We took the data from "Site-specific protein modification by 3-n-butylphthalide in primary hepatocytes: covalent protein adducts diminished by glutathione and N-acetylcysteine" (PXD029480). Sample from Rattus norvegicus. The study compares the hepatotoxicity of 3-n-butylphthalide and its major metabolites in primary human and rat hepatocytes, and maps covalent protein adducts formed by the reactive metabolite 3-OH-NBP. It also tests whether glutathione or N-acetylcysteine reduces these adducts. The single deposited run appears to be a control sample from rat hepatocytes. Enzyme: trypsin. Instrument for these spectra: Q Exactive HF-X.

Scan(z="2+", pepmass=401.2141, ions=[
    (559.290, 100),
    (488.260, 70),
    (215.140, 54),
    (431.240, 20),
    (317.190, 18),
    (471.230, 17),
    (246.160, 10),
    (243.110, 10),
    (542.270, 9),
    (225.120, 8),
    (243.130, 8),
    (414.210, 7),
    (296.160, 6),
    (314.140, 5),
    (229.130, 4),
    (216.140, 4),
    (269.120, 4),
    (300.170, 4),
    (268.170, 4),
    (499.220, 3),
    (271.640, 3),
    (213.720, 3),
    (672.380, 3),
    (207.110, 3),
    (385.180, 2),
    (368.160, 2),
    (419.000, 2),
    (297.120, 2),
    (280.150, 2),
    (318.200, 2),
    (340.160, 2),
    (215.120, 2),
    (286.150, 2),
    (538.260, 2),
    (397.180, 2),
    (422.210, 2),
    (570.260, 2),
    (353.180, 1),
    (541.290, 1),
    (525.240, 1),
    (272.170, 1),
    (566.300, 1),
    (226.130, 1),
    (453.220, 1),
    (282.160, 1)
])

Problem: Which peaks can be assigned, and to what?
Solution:
ion	m/z
y2 +AR	246.160
y3 +A	317.190
y4 +N	431.240
y5 +G	488.260
y6 +A	559.290
y6^2	280.150
y7 +L	672.380
b2 +EL	243.130
y2-NH3	229.130
y3-NH3	300.170
y4-NH3	414.210
y5-NH3	471.230
y6-NH3	542.270
y6-NH3^2	271.640
b2-H2O	225.120
b3-H2O	296.160
b4-H2O	353.180
b6-H2O	538.260
a2	215.140
internal-AGN	243.110

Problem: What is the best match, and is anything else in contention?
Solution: ELAGNAAR (prob. 99%)

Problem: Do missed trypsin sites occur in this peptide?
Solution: None were missed.

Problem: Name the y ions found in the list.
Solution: y2, y3, y4, y5, y6 and y7.